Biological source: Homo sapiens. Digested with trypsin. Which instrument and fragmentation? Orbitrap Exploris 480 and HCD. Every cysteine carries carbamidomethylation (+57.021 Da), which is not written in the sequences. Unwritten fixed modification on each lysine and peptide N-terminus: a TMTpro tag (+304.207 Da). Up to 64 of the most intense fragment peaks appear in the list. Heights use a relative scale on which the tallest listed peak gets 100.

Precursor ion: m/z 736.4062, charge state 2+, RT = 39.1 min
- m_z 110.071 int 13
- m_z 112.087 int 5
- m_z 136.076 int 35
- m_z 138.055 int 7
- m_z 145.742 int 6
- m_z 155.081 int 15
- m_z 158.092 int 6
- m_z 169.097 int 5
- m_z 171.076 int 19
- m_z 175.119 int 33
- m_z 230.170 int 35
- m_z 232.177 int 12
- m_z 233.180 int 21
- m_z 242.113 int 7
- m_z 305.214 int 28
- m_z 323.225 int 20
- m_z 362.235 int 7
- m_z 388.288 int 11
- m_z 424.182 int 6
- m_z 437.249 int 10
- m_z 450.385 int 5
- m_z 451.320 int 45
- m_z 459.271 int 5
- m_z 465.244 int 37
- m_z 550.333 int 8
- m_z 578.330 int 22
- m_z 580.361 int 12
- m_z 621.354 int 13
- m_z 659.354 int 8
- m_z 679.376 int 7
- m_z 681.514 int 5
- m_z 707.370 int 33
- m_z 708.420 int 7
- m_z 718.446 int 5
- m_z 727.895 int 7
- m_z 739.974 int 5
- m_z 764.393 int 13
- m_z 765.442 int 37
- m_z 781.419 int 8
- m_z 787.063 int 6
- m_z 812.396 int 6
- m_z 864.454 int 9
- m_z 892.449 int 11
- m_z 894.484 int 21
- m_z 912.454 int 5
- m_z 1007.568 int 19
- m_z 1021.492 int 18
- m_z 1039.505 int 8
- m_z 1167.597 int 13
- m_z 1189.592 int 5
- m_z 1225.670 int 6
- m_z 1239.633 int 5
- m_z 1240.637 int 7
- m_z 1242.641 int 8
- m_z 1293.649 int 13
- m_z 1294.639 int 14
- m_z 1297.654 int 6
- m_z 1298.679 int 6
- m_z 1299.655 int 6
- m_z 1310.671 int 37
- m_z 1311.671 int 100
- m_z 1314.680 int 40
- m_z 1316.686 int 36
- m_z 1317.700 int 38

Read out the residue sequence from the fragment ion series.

From precursor m/z 736.4062 and charge 2+, the neutral mass comes to 1470.798 Da.

y ions: C-terminus first, starting mass water plus a proton (19.018):
y1 451.320: +432.302 = K(+304.21)
y2 580.361: +129.041 = E
y3 708.420: +128.059 = Q
y4 765.442: +57.022 = G
y5 894.484: +129.042 = E
y6 1007.568: +113.084 = L/I
Taking the last y ion from MH+ leaves 464.24 = C(+57.02) with the terminal +304.21

For the b series, read from the N-terminus and start from a proton (1.007):
b1 465.244: +464.237 = C(+57.02) with the terminal +304.21
b2 578.330: +113.086 = L/I
b3 707.370: +129.040 = E
b4 764.393: +57.023 = G
b5 892.449: +128.056 = Q
b6 1021.492: +129.043 = E
End of the b ladder to MH+ - H2O: 432.30 = K(+304.21)

The peptide assignment is CIEGQEK, for which the calculated mass is 1470.800 Da. The ladders do not distinguish L from I.

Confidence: high, 99%
Annotated peaks: 305.21 cleaved tag, 437.25 a1, 451.32 y1, 465.24 b1, 550.33 a2, 578.33 b2, 580.36 y2, 679.38 a3, 707.37 b3, 708.42 y3, 727.90 prec-NH3²⁺, 764.39 b4, 765.44 y4, 864.45 a5, 892.45 b5, 894.48 y5, 1007.57 y6, 1021.49 b6